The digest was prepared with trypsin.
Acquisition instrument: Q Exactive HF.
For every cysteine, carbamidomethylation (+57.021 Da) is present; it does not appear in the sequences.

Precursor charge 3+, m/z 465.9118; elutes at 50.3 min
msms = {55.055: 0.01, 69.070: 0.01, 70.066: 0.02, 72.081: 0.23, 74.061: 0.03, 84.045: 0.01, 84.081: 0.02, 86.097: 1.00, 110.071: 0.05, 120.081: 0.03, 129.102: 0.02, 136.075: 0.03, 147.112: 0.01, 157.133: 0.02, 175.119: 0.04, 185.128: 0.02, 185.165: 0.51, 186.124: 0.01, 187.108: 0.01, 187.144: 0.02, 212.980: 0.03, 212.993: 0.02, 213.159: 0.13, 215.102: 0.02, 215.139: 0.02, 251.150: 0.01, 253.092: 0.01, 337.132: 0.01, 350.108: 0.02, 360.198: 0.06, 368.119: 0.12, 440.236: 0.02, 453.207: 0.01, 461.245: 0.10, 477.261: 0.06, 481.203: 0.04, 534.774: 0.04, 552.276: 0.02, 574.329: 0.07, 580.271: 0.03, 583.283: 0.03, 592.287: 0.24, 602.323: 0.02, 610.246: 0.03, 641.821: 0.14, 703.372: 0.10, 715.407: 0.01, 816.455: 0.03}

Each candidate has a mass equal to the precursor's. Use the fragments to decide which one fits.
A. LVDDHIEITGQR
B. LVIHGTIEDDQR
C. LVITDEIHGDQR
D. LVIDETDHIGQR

Choose A, LVDDHIEITGQR. b and y ions matched in the spectrum: 12 for A, 4 for B, 4 for C and 5 for D.

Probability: 99%
Identified fragments: 86.10 imm. L/I, 185.17 a(2), 592.29 y(10)²⁺, 72.08 imm. V, 641.82 y(11)²⁺, 213.16 b(2), 368.12 int. DDH, 461.25 y(4), 703.37 y(6), 574.33 y(5), 477.26 y(8)²⁺, 360.20 y(3), 110.07 imm. H, 534.77 y(9)²⁺, 481.20 int. DDHI, 175.12 y(1), 74.06 imm. T, 580.27 b(5), 583.28 y(10)-H2O²⁺, 816.46 y(7), 215.10 int. VD, 215.14 int. IT, 552.28 a(5), 187.14 int. IT-CO, 251.15 int. HI, 84.05 imm. E-H2O, 187.11 int. VD-CO, 253.09 int. DH